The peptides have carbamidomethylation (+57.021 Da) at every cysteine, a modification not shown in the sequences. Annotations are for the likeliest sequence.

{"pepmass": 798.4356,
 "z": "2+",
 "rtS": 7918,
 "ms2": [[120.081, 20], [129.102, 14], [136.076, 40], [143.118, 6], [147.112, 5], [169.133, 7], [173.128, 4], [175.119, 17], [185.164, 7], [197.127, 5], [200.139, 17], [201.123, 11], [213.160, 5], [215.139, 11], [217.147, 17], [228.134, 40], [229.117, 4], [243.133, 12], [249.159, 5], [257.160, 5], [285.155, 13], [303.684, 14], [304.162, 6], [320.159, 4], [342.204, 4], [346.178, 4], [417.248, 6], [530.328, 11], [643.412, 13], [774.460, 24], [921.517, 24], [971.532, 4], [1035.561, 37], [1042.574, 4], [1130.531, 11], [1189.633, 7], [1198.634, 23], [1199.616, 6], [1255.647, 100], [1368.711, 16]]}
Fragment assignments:
175.119  y1 +R
304.162  y2 +E
417.248  y3 +L
530.328  y4 +L
643.412  y5 +L
774.460  y6 +M
921.517  y7 +F
1035.561  y8 +N
1198.634  y9 +Y
1255.647  y10 +G
1368.711  y11 +L
228.134  b3 +GGI
200.139  a3
215.139  internal LE-28
243.133  internal LE
120.081  immonium F
136.076  immonium Y
Sequence: GGILGYNFMLLLER (near certain, 99%)
Modifications: none; Calculated monoisotopic mass: 1594.8541 Da; Mass error: +1.6 ppm; Share of listed intensity explained: 71%; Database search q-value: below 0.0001; Protein's organism: Streptococcus mutans; Observed mass: 1594.857 Da

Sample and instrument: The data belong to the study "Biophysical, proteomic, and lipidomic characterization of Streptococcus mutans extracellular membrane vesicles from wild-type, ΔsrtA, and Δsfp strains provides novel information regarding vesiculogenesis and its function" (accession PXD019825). Taxonomy: Streptococcus mutans serotype C. Peptides were produced with trypsin as the protease. What were the spectra measured on? Q Exactive HF.